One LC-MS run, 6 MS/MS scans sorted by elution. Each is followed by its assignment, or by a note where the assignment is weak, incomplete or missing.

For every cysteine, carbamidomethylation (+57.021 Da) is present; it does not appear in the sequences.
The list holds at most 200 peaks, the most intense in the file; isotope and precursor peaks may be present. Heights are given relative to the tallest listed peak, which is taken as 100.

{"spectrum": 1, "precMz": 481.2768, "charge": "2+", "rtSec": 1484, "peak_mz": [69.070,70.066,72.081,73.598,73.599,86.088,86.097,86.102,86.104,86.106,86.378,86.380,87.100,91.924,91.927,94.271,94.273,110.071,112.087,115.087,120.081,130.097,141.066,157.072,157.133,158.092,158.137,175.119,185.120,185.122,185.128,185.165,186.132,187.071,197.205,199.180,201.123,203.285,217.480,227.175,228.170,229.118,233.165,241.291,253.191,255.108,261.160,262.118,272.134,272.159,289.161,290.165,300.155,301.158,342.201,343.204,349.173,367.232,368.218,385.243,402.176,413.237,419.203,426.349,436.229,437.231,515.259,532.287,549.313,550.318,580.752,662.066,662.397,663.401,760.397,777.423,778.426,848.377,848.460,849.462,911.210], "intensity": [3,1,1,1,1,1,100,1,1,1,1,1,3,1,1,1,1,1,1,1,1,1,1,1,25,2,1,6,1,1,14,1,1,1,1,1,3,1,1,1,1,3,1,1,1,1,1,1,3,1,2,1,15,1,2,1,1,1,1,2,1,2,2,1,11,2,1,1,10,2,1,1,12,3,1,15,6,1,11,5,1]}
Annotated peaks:
* 175.119 = y1+ +R
* 289.161 = y2+ +N
* 436.229 = y3+ +F
* 777.423 = y6+ +IEV
* 848.460 = y7+ +A
* 185.128 = b2+ +LA
* 158.092 = y1-NH3+
* 272.134 = y2-NH3+
* 419.203 = y3-NH3+
* 760.397 = y6-NH3+
* 157.133 = a2+
* 201.123 = int EV-CO
* 229.118 = int EV
* 262.118 = int FN
* 342.201 = int IEV
* 413.237 = int AIEV
* 72.081 = imm(V)
* 86.097 = imm(L/I)
* 112.087 = imm(R-NH3)
* 120.081 = imm(F)
* 158.137 = a2+ isotope
* 186.132 = b2+ isotope
* 290.165 = y2+ isotope
* 343.204 = int IEV isotope
* 437.231 = y3+ isotope
* 778.426 = y6+ isotope
* 849.462 = y7+ isotope
Best candidate: LAIEVFNR
Confidence: probable
Also possible: none close
Error: -0.2 ppm; Order not fixed by the main ion series: I3-V5

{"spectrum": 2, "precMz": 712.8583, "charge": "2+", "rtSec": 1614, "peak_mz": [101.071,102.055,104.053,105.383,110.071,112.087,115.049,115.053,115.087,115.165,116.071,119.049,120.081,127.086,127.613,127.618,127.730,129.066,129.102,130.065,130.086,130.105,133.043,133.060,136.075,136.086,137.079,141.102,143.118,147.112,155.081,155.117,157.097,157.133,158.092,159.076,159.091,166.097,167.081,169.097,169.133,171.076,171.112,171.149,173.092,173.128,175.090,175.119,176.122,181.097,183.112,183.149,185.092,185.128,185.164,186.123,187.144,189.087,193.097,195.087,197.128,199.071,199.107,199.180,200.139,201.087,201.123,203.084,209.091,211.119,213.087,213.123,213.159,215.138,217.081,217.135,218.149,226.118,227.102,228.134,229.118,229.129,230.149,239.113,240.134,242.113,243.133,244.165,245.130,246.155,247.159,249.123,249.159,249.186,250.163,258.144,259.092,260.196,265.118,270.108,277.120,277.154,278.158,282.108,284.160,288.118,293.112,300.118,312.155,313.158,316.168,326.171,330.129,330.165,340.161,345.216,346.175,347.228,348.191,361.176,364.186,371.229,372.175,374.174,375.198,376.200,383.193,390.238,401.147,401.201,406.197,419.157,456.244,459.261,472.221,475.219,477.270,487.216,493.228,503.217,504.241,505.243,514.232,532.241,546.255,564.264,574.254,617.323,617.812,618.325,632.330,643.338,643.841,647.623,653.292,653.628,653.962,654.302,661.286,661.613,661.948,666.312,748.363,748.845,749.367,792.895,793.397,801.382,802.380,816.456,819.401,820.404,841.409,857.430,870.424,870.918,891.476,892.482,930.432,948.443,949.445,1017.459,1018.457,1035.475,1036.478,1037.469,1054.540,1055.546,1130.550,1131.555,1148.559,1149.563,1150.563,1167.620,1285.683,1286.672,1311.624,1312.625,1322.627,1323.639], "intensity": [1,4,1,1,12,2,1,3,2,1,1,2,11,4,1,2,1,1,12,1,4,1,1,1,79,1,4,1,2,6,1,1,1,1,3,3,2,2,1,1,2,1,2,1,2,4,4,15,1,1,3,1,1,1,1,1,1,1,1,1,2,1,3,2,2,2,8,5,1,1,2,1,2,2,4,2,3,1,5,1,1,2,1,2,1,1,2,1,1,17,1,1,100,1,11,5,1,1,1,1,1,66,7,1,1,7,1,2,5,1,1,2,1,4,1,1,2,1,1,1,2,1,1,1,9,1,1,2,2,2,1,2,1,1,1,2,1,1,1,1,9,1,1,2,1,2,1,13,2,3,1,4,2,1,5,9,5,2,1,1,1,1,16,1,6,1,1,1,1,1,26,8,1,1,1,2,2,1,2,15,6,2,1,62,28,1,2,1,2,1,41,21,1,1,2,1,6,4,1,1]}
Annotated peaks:
* 175.119 = y1+ +R
* 246.155 = y2+ +A
* 375.198 = y3+ +E
* 504.241 = y4+ +E
* 1035.475 = y9+
* 1148.559 = y10+ +L
* 1311.624 = y11+ +Y
* 277.154 = b2+ +LY
* 390.238 = b3+ +L
* 158.092 = y1-NH3+
* 229.129 = y2-NH3+
* 487.216 = y4-NH3+
* 1017.459 = y9-H2O+
* 1130.550 = y10-H2O+
* 249.159 = a2+
* 143.118 = int LG-CO
* 171.112 = int LG
* 173.092 = int EA-CO
* 185.164 = int LV-CO
* 201.087 = int EA
* 213.159 = int LV
* 259.092 = int EE
* 330.129 = int EEA
* 102.055 = imm(E)
* 104.053 = imm(M)
* 112.087 = imm(R-NH3)
* 136.075 = imm(Y)
* 137.079 = imm(Y) isotope
* 176.122 = y1+ isotope
* 247.159 = y2+ isotope
* 250.163 = a2+ isotope
* 278.158 = b2+ isotope
* 376.200 = y3+ isotope
* 505.243 = y4+ isotope
* 1018.457 = y9-H2O+ isotope
* 1036.478 = y9+ isotope
* 1131.555 = y10-H2O+ isotope
* 1149.563 = y10+ isotope
* 1150.563 = y10+ 2nd isotope
* 1312.625 = y11+ isotope
Best candidate: LYLVLGM[+15.9949]DEEAR
Confidence: uncertain
Also possible: LYVLLGM[+15.9949]DEEAR [outside chance]
The order of two neighbouring residues is in doubt.

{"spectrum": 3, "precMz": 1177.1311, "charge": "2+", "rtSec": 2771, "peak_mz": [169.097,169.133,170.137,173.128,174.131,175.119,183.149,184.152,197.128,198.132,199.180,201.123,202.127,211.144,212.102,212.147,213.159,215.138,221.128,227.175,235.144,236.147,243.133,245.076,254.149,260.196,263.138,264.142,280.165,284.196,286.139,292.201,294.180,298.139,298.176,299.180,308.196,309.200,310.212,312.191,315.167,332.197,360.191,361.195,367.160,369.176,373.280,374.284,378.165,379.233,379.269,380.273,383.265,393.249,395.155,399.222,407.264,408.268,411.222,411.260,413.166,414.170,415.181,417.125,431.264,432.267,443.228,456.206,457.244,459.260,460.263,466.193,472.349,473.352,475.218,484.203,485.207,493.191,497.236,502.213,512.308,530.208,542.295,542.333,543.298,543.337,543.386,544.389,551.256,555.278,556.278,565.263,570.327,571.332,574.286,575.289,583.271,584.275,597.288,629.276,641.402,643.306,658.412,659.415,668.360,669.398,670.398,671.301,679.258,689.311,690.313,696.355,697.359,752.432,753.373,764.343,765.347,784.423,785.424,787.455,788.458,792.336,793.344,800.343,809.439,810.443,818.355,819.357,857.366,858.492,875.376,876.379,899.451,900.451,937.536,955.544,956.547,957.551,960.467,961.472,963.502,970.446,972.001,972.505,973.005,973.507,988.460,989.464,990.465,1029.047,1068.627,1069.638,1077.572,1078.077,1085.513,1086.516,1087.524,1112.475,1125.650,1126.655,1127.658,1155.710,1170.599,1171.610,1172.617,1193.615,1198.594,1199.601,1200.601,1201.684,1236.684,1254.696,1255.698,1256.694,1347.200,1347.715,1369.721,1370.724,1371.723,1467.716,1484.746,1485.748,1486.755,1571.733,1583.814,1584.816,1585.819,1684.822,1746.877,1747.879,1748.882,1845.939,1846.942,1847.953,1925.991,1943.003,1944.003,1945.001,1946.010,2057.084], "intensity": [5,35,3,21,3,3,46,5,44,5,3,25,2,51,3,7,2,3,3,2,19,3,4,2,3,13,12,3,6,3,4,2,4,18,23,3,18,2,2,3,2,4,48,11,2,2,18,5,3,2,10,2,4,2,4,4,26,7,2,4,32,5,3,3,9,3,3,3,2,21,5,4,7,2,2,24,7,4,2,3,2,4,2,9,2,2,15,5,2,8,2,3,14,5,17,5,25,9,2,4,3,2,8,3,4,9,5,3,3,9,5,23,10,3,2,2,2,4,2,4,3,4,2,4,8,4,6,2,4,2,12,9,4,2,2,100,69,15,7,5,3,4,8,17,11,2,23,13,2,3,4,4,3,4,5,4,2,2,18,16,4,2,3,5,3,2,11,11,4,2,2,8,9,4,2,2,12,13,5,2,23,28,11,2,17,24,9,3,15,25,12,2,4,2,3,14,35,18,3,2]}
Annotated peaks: -
Best candidate: no reliable match

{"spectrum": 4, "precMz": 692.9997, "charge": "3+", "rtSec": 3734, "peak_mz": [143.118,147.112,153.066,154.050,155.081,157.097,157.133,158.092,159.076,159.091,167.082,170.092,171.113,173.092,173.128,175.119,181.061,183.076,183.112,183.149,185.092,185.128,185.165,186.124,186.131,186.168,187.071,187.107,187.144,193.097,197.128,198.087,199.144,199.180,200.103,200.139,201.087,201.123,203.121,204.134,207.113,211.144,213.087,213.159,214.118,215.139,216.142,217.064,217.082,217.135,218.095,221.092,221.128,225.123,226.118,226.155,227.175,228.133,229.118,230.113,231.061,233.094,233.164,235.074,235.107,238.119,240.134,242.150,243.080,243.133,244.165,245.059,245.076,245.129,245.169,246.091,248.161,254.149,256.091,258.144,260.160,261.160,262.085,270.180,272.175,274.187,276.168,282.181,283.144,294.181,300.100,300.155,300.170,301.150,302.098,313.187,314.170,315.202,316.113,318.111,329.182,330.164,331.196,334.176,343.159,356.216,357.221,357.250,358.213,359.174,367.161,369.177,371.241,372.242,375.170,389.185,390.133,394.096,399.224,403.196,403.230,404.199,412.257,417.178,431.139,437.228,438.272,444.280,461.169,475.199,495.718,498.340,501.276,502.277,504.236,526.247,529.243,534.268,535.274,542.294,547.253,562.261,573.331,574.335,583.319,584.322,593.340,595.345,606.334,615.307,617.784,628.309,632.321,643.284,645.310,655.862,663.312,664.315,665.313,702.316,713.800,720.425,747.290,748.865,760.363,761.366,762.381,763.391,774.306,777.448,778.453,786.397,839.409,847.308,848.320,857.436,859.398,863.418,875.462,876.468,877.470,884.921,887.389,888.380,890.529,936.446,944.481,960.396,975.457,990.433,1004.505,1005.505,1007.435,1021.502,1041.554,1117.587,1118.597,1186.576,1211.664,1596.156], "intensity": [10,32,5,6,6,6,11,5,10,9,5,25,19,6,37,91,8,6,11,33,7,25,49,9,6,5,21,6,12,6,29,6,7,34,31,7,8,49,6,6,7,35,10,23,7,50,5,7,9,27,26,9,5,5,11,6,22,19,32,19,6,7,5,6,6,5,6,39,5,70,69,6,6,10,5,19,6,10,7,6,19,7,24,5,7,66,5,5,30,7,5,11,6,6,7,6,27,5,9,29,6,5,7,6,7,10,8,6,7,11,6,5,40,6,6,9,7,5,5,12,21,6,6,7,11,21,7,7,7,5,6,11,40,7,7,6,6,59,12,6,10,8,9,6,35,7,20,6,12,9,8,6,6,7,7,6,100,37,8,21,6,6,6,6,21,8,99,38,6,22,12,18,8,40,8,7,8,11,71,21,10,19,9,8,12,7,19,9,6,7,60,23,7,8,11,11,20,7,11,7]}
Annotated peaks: -
Best candidate: not identified

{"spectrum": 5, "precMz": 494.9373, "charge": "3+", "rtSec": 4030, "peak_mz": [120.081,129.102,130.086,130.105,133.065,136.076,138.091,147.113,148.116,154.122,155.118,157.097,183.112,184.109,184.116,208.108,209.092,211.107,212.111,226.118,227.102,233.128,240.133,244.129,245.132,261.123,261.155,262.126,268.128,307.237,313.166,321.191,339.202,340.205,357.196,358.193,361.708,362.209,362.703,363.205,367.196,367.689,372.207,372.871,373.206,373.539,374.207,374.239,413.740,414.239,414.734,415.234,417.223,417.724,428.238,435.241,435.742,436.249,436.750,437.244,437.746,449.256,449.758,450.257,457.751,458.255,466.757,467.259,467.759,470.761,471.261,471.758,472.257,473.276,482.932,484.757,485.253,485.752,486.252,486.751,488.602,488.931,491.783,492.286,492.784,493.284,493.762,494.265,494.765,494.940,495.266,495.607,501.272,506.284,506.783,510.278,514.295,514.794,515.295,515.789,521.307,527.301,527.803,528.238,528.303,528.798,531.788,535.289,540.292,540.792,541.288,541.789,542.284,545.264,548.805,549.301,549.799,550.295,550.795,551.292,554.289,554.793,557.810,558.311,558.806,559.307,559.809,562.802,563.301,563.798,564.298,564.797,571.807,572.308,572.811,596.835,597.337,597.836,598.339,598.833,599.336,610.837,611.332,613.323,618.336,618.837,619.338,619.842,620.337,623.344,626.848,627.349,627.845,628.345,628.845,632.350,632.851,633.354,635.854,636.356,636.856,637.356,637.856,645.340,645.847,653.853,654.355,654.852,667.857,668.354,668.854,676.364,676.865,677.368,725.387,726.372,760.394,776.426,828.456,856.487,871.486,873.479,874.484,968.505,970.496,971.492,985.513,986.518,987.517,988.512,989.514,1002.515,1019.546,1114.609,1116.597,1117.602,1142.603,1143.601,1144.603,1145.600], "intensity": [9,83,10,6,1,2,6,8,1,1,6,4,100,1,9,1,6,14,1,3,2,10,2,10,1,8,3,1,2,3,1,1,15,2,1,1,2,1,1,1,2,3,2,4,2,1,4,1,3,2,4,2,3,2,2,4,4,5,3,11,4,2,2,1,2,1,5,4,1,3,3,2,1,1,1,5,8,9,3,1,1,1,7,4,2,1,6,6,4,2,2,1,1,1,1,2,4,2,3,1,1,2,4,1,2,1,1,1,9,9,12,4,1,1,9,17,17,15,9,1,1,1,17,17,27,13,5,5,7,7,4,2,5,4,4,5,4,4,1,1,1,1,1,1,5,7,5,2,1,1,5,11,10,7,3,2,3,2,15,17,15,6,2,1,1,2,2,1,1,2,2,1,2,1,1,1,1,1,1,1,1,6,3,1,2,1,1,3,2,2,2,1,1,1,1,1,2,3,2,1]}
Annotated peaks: -
Best candidate: no reliable match

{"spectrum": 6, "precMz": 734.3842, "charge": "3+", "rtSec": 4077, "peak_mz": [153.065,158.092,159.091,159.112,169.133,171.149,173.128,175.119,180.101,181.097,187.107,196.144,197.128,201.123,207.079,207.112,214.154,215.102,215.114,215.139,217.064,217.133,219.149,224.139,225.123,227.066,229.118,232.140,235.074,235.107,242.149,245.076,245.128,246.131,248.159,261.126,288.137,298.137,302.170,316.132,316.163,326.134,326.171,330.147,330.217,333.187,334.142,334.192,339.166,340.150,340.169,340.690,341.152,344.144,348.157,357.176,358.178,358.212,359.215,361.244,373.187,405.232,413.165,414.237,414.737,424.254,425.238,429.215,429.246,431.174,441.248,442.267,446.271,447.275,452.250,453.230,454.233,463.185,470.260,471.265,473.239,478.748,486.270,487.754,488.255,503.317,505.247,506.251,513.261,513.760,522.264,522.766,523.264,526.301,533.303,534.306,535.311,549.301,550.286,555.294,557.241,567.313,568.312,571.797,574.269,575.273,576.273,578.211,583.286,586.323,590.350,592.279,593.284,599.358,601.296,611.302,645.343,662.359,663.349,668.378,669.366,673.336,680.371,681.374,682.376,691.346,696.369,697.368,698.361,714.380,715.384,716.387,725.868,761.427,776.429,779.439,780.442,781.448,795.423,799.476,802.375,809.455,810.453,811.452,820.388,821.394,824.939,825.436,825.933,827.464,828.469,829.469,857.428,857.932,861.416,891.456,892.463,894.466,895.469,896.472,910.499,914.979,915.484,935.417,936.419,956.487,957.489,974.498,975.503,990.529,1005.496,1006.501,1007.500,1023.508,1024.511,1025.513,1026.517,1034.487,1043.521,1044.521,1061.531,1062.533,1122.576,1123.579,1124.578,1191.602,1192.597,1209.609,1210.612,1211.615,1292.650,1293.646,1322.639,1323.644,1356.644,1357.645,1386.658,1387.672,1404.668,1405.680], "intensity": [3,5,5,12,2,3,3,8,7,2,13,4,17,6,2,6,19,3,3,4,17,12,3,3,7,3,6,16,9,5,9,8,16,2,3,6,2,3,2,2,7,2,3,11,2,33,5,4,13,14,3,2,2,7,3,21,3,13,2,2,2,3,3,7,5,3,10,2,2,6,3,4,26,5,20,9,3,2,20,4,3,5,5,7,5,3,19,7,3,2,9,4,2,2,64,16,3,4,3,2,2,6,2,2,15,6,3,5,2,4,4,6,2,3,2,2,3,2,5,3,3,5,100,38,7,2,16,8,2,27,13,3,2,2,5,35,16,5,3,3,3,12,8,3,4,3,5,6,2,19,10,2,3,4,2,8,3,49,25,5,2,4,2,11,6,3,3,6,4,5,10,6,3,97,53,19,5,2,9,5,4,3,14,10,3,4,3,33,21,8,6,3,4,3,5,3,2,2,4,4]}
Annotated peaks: -
Best candidate: no peptide assigned
Seems to contain ions of: VVKPFTDANPHITVEPTVVDWSAALTK, charge 4, m/z 734.65; its peaks: y2+ 248.159, y3+ 361.244, y5+ 503.317, y6+ 590.350, y7+ 776.429, y8+ 891.456, y9+ 990.529

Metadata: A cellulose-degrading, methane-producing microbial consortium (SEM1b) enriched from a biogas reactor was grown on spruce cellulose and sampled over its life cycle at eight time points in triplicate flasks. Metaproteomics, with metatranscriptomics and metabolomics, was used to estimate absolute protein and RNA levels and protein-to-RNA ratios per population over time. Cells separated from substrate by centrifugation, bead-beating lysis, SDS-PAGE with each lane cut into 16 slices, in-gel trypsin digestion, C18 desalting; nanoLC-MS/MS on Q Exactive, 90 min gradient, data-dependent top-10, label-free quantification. Experimental condition: organism: SEM1b microbial consortium (Ruminiclostridium thermocellum, Coprothermobacter proteolyticus, Methanothermobacter thermautotrophicus and others); material: cells from culture; medium: spruce cellulose medium; time: 18 h. Proteins were cut into peptides with trypsin. Instrument: Q Exactive; fragmentation: HCD.